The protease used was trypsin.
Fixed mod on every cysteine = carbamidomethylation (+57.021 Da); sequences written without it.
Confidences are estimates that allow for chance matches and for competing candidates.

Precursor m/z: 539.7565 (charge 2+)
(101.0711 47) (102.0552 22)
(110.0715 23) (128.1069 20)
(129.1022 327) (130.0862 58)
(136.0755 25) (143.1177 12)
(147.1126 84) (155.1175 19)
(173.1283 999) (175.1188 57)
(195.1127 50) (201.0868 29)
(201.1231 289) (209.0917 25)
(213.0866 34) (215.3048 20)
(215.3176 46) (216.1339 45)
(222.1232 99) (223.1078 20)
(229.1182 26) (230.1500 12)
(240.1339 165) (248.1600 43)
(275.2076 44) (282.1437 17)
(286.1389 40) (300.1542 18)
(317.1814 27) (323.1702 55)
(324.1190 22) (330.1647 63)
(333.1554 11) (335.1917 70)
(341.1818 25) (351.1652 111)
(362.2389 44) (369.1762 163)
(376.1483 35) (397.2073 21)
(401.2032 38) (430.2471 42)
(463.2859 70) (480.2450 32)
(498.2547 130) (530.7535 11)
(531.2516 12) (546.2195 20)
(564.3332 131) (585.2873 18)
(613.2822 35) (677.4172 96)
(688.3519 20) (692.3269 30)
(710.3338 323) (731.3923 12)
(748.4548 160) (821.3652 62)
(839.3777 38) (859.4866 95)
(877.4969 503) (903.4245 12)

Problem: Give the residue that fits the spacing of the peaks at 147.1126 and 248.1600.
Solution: Gap: 101.0474 | Match: threonine (T) | Residue mass: 101.0477

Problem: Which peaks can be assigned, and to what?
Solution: 147.1126 y1 +K | 248.1600 y2 +T | 335.1917 y3 +S | 498.2547 y4 +Y | 613.2822 y5 +D | 710.3338 y6 +P | 839.3777 y7 +E | 240.1339 b2 +[-17.0265]-QK | 369.1762 b3 +E | 129.1022 y1-H2O | 130.0862 y1-NH3 | 230.1500 y2-H2O | 317.1814 y3-H2O | 480.2450 y4-H2O | 692.3269 y6-H2O | 821.3652 y7-H2O | 222.1232 b2-H2O | 223.1078 b2-NH3 | 351.1652 b3-H2O | 341.1818 a3 | 530.7535 p-H2O²⁺ | 376.1483 int. PDY | 101.0711 imm Q | 102.0552 imm E | 136.0755 imm Y | 531.2516 p-H2O²⁺+i

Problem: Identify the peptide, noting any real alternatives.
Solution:
1. [-17.0265]-QKEPDYSTK, 99%
Probable co-eluting peptide: TVEALTTSKK (2+), giving 201.1231 b2 | 275.2076 y2 | 330.1647 b3 | 362.2389 y3 | 401.2032 b4 | 463.2859 y4 | 564.3332 y5 | 677.4172 y6 | 748.4548 y7 | 877.4969 y8